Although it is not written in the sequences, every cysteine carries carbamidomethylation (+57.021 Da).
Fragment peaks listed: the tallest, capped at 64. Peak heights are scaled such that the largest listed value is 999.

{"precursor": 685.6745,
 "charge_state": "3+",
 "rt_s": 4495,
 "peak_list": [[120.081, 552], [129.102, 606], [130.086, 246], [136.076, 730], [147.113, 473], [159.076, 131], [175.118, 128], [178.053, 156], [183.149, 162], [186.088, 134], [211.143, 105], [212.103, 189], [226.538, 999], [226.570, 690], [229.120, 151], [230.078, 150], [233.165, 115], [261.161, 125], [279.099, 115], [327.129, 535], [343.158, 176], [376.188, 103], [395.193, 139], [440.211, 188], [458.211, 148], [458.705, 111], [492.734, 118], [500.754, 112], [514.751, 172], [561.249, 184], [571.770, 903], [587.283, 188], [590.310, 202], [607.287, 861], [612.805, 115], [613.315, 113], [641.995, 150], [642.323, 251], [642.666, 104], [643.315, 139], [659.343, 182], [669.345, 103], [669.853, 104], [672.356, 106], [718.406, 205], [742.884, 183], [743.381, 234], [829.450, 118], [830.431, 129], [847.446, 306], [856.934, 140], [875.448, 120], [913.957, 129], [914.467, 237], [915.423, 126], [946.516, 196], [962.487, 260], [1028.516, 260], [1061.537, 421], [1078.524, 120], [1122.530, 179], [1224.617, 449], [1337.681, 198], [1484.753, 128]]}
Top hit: MPNDLFLYDVEKNETVK
Match confidence: 99%
Close rivals: n/a
Calculated mass: 2054.0030 Da | Error: -0.7 ppm | Intensity explained: 41% | Species: Fervidobacterium pennivorans
Fragment matches: 120.081 immonium F | 129.102 y1-H2O | 130.086 y1-NH3 | 136.076 immonium Y | 147.113 y1 | 327.129 internal PND | 343.158 internal NDL | 440.211 internal PNDL | 590.310 y5 | 612.805 y10++ | 669.345 y11++ | 669.853 y11++ isotope | 718.406 y6 | 742.884 y12++ | 743.381 y12++ isotope | 847.446 y7 | 856.934 y14++ | 913.957 y15++ | 946.516 y8 | 962.487 y16++ | 1061.537 y9 | 1337.681 y11 | 1484.753 y12

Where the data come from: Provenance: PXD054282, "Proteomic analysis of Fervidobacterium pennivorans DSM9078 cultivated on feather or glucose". Sampled organism(s): Fervidobacterium pennivorans DSM 9078. Experimental condition: strain: DSM 9078; genome: CP003260. The proteins were cleaved with trypsin. Data were collected on Orbitrap Exploris 480.